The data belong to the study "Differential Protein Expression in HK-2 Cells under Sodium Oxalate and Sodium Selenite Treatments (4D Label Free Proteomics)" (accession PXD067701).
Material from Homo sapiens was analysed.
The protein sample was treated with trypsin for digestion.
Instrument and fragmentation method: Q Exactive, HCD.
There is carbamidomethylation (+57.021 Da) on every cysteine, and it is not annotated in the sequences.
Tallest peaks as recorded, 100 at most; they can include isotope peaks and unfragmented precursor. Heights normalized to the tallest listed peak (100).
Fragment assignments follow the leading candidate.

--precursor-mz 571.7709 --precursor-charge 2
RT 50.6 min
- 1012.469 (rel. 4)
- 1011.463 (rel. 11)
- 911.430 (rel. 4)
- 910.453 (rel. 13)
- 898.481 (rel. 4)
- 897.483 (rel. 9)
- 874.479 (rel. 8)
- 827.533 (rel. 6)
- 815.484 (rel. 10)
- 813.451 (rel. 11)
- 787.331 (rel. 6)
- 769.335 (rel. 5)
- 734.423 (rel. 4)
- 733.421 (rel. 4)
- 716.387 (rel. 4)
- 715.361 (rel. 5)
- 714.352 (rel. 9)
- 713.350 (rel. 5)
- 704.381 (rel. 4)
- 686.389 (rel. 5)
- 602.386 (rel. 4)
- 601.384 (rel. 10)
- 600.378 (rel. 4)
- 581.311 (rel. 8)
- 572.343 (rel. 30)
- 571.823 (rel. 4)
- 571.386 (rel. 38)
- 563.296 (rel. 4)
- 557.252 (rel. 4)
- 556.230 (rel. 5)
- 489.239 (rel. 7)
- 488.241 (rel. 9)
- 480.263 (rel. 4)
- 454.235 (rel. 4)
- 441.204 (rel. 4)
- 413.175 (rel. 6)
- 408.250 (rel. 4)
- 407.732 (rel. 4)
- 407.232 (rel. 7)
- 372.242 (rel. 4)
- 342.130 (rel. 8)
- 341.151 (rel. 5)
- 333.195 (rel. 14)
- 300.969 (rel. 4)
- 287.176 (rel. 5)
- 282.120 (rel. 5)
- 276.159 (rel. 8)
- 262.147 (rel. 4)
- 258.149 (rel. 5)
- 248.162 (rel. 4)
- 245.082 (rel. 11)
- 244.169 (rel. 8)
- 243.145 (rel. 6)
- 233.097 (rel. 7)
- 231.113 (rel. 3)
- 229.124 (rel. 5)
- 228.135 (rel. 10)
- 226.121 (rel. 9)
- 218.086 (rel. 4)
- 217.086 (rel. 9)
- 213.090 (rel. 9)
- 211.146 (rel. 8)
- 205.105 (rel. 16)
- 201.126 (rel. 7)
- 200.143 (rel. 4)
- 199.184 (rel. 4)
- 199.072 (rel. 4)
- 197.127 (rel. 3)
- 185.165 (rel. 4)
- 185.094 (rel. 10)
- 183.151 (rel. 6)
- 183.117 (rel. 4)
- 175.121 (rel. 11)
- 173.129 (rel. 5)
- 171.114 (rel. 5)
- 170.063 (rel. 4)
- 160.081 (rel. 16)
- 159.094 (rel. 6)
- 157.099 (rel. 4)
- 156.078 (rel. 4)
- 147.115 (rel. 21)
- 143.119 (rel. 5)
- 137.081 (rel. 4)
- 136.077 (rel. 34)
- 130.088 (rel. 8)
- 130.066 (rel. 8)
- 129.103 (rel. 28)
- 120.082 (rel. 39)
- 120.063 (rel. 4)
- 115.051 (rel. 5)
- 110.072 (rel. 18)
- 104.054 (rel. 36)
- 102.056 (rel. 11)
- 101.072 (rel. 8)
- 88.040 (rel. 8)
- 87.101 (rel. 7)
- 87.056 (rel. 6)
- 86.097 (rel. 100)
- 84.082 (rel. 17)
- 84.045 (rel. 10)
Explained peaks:
y1: 147.115
y2: 333.195
y3: 480.263
y4: 581.311
b2: 233.097
y1-H2O: 129.103
y1-NH3: 130.088
y4-H2O: 563.296
a2: 205.105
K-NH3 immonium: 84.082
D immonium: 88.040
M immonium: 104.054
F immonium: 120.082
W immonium: 159.094
Rank 1: MTDDVTFWK [probable]
Mods: none
Molecular formula: C52H75N11O16S
Monoisotopic mass: 1141.5114 Da
Precursor mass error: +13.9 ppm
Share of listed intensity explained: 23%
Protein's organism: Homo sapiens
Neutral mass: 1141.527 Da
Cleavage: one end was not made by the enzyme